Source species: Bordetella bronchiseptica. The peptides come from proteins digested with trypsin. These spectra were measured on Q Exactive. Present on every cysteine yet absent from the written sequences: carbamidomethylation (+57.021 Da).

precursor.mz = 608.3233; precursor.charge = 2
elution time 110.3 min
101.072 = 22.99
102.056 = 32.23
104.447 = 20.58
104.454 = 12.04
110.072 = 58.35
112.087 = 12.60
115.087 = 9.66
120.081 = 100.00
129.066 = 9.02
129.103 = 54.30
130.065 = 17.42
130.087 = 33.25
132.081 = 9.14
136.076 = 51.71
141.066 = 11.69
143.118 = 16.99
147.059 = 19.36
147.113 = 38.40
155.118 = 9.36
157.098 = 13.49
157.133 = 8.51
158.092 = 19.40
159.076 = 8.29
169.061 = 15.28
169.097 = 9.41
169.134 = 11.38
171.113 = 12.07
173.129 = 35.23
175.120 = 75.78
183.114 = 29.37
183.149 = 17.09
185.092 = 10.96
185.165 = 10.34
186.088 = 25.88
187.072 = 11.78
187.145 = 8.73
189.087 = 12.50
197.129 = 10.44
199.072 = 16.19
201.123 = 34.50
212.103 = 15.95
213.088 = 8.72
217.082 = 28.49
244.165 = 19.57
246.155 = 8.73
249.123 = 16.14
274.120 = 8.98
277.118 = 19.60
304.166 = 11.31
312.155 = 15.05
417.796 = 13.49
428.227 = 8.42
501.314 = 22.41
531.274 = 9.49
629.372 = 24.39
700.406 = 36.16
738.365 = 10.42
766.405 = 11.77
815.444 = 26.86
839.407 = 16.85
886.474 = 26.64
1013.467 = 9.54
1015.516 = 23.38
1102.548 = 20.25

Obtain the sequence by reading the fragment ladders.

The precursor has m/z 608.3233 and charge 2+, which gives a neutral mass of 1214.632 Da.

Stepping through the y ions from the C-terminus, beginning from water plus a proton (19.018):
y1 175.120: +156.102 = R
y2 246.155: +71.035 = A
y 501.314: +255.159 = possibly R + V
y 629.372: +128.058 = Q
y 700.406: +71.034 = A
y 815.444: +115.038 = D
y 886.474: +71.030 = A
y 1015.516: +129.042 = E
y 1102.548: +87.032 = S
Interval from the last y ion to the full peptide (MH+): 113.09 = L/I

From these steps alone: LSEADAQ<gap 255.159>AR. L = Leu or Ile.

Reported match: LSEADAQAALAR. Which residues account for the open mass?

The gap of 255.159 is AAL, calculated 255.158.
The whole peptide comes to 1214.626 Da, against 1214.632 measured.

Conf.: 99%
Identified fragments:
y1	175.120
y7	700.406
a2	173.129
b2	201.123
immonium E	102.056
b2-H2O	183.114
y8	815.444
y9	886.474
y6	629.372
y10	1015.516
immonium Q	101.072
y5	501.314
y11	1102.548
y1-NH3	158.092
b3-H2O	312.155
immonium R-NH3	112.087
y2	246.155